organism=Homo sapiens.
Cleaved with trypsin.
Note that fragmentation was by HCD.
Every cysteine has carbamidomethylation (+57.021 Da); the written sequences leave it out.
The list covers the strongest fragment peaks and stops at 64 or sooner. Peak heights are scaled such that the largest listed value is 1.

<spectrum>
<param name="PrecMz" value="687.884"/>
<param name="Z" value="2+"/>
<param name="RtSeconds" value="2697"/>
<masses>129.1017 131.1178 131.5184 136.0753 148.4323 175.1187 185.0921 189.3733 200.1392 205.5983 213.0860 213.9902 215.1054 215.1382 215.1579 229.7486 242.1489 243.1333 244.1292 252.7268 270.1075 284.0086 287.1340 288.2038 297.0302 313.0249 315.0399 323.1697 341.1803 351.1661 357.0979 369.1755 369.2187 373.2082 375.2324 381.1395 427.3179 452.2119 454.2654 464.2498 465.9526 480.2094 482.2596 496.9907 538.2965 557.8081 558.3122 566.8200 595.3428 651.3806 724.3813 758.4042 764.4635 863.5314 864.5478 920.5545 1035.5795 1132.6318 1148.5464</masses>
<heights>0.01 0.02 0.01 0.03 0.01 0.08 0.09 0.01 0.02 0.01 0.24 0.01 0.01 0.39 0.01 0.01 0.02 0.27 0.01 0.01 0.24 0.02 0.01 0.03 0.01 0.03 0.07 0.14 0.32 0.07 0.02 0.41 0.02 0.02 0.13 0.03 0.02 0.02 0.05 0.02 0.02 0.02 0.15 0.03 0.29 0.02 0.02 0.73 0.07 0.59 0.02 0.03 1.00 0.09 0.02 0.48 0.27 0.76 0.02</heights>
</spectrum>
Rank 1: LQ[+0.9840]PDGVILYSIR, 0.99
Modifications: deamidation on Q2 | Molecular formula: C63H103N15O19 | Theoretical neutral mass: 1373.7555 Da | Share of listed intensity explained: 84% | Cleavages seen: 10 of 11 | Protein: Gamma-aminobutyric acid receptor subunit delta (GABRD, O14764) | Location: 146-157 | Species: Homo sapiens | Order not shown by the fragments: L1-Q2
Fragment matches:
175.1187: y1
288.2038: y2
375.2324: y3
538.2965: y4
651.3806: y5
764.4635: y6
863.5314: y7
920.5545: y8
1035.5795: y9
1132.6318: y10
566.8200: y10^2+
243.1333: b2
724.3813: b7
558.3122: y10-17^2+
215.1382: a2
185.0921: internal PD-28
213.0860: internal PD
270.1075: internal PDG
369.1755: internal PDGV
482.2596: internal PDGVI
595.3428: internal PDGVIL
136.0753: imm(Y)